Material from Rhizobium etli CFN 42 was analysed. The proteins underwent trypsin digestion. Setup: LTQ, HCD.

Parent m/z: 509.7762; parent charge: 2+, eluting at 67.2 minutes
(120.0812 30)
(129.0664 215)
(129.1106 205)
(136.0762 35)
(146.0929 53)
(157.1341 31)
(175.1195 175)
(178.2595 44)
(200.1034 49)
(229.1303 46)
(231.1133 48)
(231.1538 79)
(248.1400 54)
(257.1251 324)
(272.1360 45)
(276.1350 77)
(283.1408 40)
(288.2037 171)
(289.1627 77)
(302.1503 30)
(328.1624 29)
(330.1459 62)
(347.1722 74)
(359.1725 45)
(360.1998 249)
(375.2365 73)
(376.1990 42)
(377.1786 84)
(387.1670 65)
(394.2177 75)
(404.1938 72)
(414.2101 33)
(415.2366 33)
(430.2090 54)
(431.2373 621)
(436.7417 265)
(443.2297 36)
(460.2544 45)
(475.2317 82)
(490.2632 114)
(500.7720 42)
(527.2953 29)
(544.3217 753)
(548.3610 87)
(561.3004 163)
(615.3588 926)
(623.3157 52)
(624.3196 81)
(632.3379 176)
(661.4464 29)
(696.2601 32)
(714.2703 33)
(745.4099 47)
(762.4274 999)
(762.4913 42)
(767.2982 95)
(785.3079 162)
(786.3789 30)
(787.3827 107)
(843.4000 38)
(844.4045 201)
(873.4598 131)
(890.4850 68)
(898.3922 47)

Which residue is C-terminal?
R (arginine).

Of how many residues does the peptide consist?
It has 10 residues.

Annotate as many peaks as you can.
mz,ion
175.1195,y(1) +R
289.1627,y(2) +N
360.1998,y(3) +A
431.2373,y(4) +A
544.3217,y(5) +L
615.3588,y(6) +A
762.4274,y(7) +F
890.4850,y(8) +Q
129.0664,b(2) +GA
257.1251,b(3) +Q
404.1938,b(4) +F
475.2317,b(5) +A
272.1360,y(2)-NH3
414.2101,y(4)-NH3
527.2953,y(5)-NH3
873.4598,y(8)-NH3
387.1670,b(4)-NH3
229.1303,a(3)
376.1990,a(4)
500.7720,precursor-H2O^2
200.1034,internal AQ
248.1400,internal QF-CO
276.1350,internal QF
347.1722,internal AQF
460.2544,internal QFAL
120.0812,imm. F

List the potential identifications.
{"GAQFALAANR": "secure, 99%"}

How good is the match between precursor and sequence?
From the calculated m/z, 509.7751, an error of +2.2 ppm follows.

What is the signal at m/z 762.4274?
That peak, m/z 762.4274, is y(7): the last 7 residues (FALAANR), charge 1+.

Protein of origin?
Hypothetical conserved protein (RHE_CH00580, Q2KCN9), residues 37 to 46.

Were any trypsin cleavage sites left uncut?
It has none.